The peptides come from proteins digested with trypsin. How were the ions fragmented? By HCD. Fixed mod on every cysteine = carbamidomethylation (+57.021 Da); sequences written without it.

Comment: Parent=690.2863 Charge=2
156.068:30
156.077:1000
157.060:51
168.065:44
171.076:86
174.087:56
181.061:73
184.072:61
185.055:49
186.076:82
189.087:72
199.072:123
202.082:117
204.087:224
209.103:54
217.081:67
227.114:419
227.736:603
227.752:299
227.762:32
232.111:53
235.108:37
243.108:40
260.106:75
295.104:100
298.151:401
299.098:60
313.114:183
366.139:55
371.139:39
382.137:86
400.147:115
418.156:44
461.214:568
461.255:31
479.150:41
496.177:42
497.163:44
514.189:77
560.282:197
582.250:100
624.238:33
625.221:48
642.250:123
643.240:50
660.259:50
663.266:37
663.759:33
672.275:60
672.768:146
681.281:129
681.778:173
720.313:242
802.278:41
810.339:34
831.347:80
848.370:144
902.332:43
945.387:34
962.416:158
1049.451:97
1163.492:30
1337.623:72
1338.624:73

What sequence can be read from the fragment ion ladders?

The precursor, m/z 690.2863 with charge state 2+, has neutral mass 1378.558 Da.

y ions read from the C-terminal end; the starting point is water plus a proton (19.018):
y1 156.077: +137.059 = H
y2 227.114: +71.037 = A
y3 298.151: +71.037 = A
y4 461.214: +163.063 = Y
y5 560.282: +99.068 = V
y6 720.313: +160.031 = C(+57.02)
y7 848.370: +128.057 = Q
y8 962.416: +114.046 = N
y9 1049.451: +87.035 = S
y10 1163.492: +114.041 = N
Step from the last y ion to MH+: 216.07 = maybe D + T, or E + S; order not shown

Series: b; read from: N-terminus; start: a proton (1.007):
b2 217.081: +216.074 = maybe D + T, or E + S; order not shown
b4 418.156: +201.075 = maybe N + S; order not shown
b6 660.259: +242.103 = maybe N + Q; order not shown

So far the sequence reads (216.074 Da)NSNQCVYAAH, with masses in place of the unread parts.

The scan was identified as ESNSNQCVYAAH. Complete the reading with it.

ES accounts for the 216.074 gap (calc. 216.075).
Its calculated mass is 1378.557 Da, and the precursor gives 1378.558.

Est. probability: 0.99
Peak identities: 156.08 is y1, 174.09 is int(SN-CO), 184.07 is int(SN-H2O), 189.09 is a2, 199.07 is b2-H2O, 202.08 is int(SN), 209.10 is y2-H2O, 217.08 is b2, 227.11 is y2, 232.11 is int(CV-CO), 235.11 is int(YA), 243.11 is int(NQ), 260.11 is int(CV), 298.15 is y3, 313.11 is b3-H2O, 400.15 is b4-H2O, 418.16 is b4, 461.21 is y4, 514.19 is b5-H2O, 560.28 is y5, 582.25 is y10^2, 642.25 is b6-H2O, 660.26 is b6, 681.28 is prec-H2O^2, 681.78 is prec-NH3^2, 720.31 is y6, 802.28 is b7-H2O, 831.35 is y7-NH3, 848.37 is y7, 902.33 is b8-NH3, 945.39 is y8-NH3, 962.42 is y8, 1049.45 is y9, 1163.49 is y10